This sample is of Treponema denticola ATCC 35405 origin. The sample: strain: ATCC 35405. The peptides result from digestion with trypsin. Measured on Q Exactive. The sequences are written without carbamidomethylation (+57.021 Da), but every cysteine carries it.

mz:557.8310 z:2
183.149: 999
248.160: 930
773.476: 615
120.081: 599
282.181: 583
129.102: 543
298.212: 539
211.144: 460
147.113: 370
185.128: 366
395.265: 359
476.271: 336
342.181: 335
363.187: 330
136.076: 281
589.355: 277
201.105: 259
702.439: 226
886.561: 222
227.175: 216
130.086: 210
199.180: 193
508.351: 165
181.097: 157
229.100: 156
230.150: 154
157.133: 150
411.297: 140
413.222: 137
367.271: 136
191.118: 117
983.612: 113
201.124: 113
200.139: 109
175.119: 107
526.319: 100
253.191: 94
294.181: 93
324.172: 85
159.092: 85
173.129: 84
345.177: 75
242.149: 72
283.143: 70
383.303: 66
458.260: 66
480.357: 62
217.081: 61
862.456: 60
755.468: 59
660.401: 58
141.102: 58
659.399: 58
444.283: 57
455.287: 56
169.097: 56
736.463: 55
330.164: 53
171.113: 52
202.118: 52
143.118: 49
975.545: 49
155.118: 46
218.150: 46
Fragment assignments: 147.113 y1 +K; 248.160 y2 +T; 363.187 y3 +D; 476.271 y4 +L; 589.355 y5 +L; 702.439 y6 +L; 773.476 y7 +A; 886.561 y8 +I; 983.612 y9 +P; 229.100 b2 +MP; 342.181 b3 +I; 413.222 b4 +A; 129.102 y1-H2O; 130.086 y1-NH3; 230.150 y2-H2O; 345.177 y3-H2O; 458.260 y4-H2O; 755.468 y7-H2O; 324.172 b3-H2O; 201.105 a2; 282.181 int. PIA; 298.212 int. IAL; 330.164 int. LDT; 395.265 int. PIAL; 411.297 int. IALL; 455.287 int. LLLD; 508.351 int. PIALL
Peptide: MPIALLLDTK
Probability: 99%
Alternative assignments: n/a
Calculated mass: 1113.6468 Da
Error: +0.6 ppm
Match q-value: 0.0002
Taxon: Treponema denticola
Residues the ladder does not order: none